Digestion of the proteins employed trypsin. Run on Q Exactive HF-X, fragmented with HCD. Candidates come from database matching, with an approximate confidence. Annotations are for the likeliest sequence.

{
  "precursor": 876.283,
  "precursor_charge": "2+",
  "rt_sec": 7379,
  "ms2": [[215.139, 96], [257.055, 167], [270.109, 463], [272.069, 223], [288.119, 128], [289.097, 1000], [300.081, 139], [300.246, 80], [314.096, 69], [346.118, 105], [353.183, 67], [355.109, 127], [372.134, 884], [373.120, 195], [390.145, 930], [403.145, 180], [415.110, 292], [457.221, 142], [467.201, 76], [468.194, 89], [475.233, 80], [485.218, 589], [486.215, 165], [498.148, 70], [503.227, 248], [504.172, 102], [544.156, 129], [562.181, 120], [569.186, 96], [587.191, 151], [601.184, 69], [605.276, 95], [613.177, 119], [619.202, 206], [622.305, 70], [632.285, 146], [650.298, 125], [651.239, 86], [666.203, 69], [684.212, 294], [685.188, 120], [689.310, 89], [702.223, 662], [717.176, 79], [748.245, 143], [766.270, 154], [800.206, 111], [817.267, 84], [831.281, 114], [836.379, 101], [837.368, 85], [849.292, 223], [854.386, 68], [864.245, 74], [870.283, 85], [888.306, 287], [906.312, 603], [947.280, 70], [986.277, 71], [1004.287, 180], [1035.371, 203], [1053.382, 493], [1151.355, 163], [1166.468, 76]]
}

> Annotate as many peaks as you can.
257.055  y2
289.097  b2
390.145  b3
503.227  b4
650.298  b5
854.386  b7
288.119  y3-H3PO4
403.145  y4-H3PO4
800.206  y7-H3PO4
1004.287  y9-H3PO4
1151.355  y10-H3PO4
272.069  b2-NH3
372.134  b3-H2O
373.120  b3-NH3
485.218  b4-H2O
632.285  b5-H2O
689.310  b6-H2O
836.379  b7-H2O
837.368  b7-NH3
475.233  a4
622.305  a5
215.139  TL internal

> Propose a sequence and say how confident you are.
C[Carbamidomethyl]QTLFGFDS[Phospho]DDES[Phospho]A [0.98]

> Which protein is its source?
Zinc finger protein 654 (ZNF654, Q8IZM8), residues 1115 to 1128.

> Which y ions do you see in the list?
y2.

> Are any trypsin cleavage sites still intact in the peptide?
It has none.

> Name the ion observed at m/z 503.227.
m/z 503.227 is due to b4, that is, the first 4 residues (CQTL), charge 1+.